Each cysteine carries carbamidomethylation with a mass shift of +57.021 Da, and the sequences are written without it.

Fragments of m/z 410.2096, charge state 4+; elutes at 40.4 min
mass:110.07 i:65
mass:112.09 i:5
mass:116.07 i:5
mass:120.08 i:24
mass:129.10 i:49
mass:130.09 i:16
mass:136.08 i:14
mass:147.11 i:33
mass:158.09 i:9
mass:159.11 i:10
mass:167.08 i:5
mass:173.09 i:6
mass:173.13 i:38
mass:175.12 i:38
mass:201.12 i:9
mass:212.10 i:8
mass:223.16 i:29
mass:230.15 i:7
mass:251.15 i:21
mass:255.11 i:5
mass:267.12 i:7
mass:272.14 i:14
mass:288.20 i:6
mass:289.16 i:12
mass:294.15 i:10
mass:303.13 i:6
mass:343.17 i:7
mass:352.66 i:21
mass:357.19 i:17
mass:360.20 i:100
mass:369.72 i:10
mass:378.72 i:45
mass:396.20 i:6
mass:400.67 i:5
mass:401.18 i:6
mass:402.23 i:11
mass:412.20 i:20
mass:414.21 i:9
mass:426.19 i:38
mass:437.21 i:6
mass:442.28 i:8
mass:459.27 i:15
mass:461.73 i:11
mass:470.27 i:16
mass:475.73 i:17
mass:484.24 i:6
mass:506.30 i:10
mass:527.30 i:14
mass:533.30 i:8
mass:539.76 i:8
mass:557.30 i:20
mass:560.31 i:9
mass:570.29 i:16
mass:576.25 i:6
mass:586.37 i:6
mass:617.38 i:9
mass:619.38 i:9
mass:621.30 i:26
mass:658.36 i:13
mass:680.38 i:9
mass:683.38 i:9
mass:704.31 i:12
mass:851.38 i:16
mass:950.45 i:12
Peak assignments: 175.12 y1 +R; 289.16 y2 +N; 360.20 y3 +A; 459.27 y4 +V; 560.31 y5 +T; 576.25 b5; 704.31 b6 +Q; 352.66 b6^2; 851.38 b7 +F; 426.19 b7^2; 950.45 b8 +V; 475.73 b8^2; 539.76 b9^2 +Q; 158.09 y1-NH3; 272.14 y2-NH3; 343.17 y3-NH3; 159.11 a2; 173.13 internal TV-CO; 201.12 internal TV; 110.07 immonium H; 112.09 immonium R-NH3; 120.08 immonium F
What it could be:
1) VSHDHQFVQTVANR: 0.99
Modified residues: none
Chemical formula: C70H108N24O22
Protein match: ATP-binding cassette domain-containing protein (GQ588_08185, A0A857DH07)
Organism: Dehalobacter restrictus
Precursor neutral mass: 1636.809 Da
Peptide ends: one end was not made by the enzyme
Order not shown by the fragments: V1-H5

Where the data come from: Sample origin: Dehalobacter restrictus. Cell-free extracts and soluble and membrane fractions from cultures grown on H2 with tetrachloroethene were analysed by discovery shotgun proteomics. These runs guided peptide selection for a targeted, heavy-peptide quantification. Enzymatic digestion was performed using trypsin. Which instrument and fragmentation? Orbitrap Exploris 480 and HCD.